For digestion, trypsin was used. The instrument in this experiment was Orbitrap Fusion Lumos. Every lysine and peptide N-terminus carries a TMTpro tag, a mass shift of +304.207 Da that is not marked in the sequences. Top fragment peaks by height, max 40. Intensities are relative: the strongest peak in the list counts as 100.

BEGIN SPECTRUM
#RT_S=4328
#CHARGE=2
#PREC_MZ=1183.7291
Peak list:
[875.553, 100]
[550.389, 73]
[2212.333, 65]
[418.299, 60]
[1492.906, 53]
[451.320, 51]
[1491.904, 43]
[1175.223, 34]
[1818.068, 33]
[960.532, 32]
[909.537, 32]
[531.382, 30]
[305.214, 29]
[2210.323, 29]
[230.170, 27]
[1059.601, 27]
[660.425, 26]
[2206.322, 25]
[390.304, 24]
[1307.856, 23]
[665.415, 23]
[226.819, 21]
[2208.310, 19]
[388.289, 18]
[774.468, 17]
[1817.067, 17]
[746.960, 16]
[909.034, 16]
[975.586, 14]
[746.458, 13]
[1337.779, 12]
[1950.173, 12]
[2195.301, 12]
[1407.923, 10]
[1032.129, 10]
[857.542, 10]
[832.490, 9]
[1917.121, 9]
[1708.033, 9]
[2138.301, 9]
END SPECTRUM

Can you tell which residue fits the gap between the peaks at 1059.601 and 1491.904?
The observed gap, 432.303, agrees with the residue mass of lysine (K) with a TMTpro tag, 432.302.

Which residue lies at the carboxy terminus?
K = lysine.

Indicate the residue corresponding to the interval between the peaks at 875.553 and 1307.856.
The gap amounts to 432.303; the matching residue is lysine (K) with a TMTpro tag at residue mass 432.302.

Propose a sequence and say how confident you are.
ILENGEVKPLDVK [firm]

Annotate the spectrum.
y1: 451.32
y2: 550.39
y3: 665.42
y5: 875.55
y6: 1307.86
b1: 418.30
b2: 531.38
b3: 660.43
b4: 774.47
b6: 960.53
b7: 1059.60
b8: 1491.90
b8(2+): 746.46
b11: 1817.07
b11(2+): 909.03
y5-H2O: 857.54
y11-H2O: 1818.07
y11-H2O(2+): 909.54
a1: 390.30
precursor-NH3(2+): 1175.22
whole tag: 305.21
b8(2+) iso1: 746.96
b8 iso1: 1492.91

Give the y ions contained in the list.
y1, y2, y3, y5 and y6.

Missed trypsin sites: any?
Zero missed sites.

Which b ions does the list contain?
b1, b2, b3, b4, b6, b7, b8 and b11.